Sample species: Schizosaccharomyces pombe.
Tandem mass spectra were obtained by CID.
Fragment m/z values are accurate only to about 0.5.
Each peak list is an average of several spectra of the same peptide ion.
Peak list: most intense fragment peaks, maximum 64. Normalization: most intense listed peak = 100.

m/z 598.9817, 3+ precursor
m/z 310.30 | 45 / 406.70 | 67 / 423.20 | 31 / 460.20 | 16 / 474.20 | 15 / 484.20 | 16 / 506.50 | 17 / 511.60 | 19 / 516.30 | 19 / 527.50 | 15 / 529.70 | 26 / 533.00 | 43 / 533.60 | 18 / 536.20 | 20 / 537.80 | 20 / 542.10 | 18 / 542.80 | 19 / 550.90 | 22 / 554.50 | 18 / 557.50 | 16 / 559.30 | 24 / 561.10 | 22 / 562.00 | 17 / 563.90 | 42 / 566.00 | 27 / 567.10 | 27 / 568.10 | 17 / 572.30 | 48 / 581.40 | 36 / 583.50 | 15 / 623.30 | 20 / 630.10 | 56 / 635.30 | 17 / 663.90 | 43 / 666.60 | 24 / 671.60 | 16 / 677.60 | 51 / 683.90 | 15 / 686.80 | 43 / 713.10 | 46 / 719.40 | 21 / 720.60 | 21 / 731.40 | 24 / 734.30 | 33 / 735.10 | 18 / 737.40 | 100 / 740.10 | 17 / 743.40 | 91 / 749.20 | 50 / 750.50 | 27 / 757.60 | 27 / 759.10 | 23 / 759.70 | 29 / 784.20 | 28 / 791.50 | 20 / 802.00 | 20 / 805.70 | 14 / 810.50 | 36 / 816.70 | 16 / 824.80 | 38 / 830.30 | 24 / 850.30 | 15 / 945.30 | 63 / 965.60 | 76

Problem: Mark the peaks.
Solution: y2+ 310.30 | y3+ 423.20 | y4+ 536.20 | y5+ 623.30 | y6+ 737.40 | y7+ 850.30 | y8+ 965.60 | y9++ 533.00 | y10++ 583.50 | b5+ 559.30 | b7+ 731.40 | b8+ 830.30 | b9+ 945.30 | b10++ 529.70 | b13++ 686.80 | b14++ 743.40 | b15++ 824.80 | y6-H2O+ 719.40 | b8-H2O++ 406.70 | b14-H2O++ 734.30 | b6+ or b12++ 630.10

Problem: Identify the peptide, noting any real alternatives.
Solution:
1. VC[Carbamidomethyl]ADLATVDLNSLLYK (99%)

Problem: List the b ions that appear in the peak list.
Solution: b5, b7, b8, b9, b10, b13, b14 and b15.